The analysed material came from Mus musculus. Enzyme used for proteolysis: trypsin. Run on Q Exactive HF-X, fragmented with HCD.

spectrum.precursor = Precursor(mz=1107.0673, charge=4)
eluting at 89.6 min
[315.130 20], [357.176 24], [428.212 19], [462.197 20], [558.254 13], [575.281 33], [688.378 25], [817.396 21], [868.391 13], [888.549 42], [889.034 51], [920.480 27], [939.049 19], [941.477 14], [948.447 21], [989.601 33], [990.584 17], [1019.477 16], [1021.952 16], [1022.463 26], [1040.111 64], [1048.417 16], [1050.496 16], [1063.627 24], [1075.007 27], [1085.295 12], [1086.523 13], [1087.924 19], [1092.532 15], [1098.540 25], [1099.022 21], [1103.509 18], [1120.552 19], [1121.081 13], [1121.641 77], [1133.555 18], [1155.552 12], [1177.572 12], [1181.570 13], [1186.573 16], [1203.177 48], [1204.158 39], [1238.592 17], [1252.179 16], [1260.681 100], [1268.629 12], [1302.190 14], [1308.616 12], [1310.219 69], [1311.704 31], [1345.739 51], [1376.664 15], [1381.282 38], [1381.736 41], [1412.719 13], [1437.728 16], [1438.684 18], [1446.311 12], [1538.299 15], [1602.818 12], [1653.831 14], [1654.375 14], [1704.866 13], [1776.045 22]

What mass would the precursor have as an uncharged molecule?
4424.240 Da, i.e. (m/z − 1.00728) × 4.

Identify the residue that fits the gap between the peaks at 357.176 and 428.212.
Gap: 71.036 | Match: alanine (A) | Residue mass: 71.037

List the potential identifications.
{"INEAFIEMATTEDAQAAVDYYTTTPALVFGKPVRVHLSQK": "almost certain, 99%"}

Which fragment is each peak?
1063.627: y9; 1776.045: y16; 888.549: y16^2+; 939.049: y17^2+; 989.601: y18^2+; 1040.111: y19^2+; 1121.641: y20^2+; 1203.177: y21^2+; 1260.681: y22^2+; 1310.219: y23^2+; 1345.739: y24^2+; 1381.282: y25^2+; 1538.299: y28^2+; 1602.818: y29^2+; 357.176: b3; 428.212: b4; 575.281: b5; 688.378: b6; 817.396: b7; 948.447: b8; 1019.477: b9; 1120.552: b10; 1252.179: y22-17^2+; 558.254: b5-17; 1103.509: b10-17; 1092.532: a10; 315.130: NEA internal; 462.197: NEAF internal

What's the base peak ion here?
Peak at m/z 1260.681, assigned y22^2+: the last 22 residues (DYYTTTPALVFGKPVRVHLSQK), charge 2+.